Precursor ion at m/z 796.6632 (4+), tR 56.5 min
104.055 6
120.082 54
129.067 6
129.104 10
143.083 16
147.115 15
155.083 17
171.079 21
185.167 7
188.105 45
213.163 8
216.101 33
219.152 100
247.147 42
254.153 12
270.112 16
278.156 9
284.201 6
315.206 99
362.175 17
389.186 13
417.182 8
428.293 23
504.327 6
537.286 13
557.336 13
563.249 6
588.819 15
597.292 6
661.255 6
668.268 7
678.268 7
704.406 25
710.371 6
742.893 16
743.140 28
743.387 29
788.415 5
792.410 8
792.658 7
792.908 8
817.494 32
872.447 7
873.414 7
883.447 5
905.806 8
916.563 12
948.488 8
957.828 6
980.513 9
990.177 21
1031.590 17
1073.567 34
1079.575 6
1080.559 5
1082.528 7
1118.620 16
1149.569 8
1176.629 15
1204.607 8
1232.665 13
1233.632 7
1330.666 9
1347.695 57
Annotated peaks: 104.06 Imm-M; 120.08 Imm-F; 129.10 y1-H2O; 147.12 y1; 188.11 a2; 216.10 b2; 254.15 internal PGV; 278.16 y2; 504.33 y4; 537.29 y9^2; 792.41 precursor-NH3^4; 792.66 precursor-NH3^4 13C; 792.91 precursor-NH3^4 13C2; 905.81 y26^3; 957.83 y28^3; 990.18 y29^3; 1073.57 y9; 1204.61 y10
Proposed sequence: NTPGVTGFLGSHGAGSKPNSLMPEEVDLLMK
Estimated confidence: strong
Calculated monoisotopic mass: 3182.5740 Da
Mass error: +15.6 ppm
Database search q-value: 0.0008
Observed mass: 3182.624 Da
Residues the ladder does not order: N1-T2, G4-V5, T6-L21, P23-D27
Likely also present: FVDNSDVLFEIPAK, 2+, precursor 797.42. Ions: 247.15 b2; 315.21 y3; 362.18 b3; 428.29 y4; 557.34 y5; 563.25 b5; 704.41 y6; 817.49 y7; 916.56 y8; 1031.59 y9; 1118.62 y10; 1232.67 y11; 1347.70 y12

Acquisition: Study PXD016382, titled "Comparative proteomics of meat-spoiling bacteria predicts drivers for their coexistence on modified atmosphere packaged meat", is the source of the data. Sample conditions: material: bacterial cells; medium: meat simulation medium; time: exponential growth phase. Protease used: trypsin. Acquired on Q Exactive HF-X with HCD.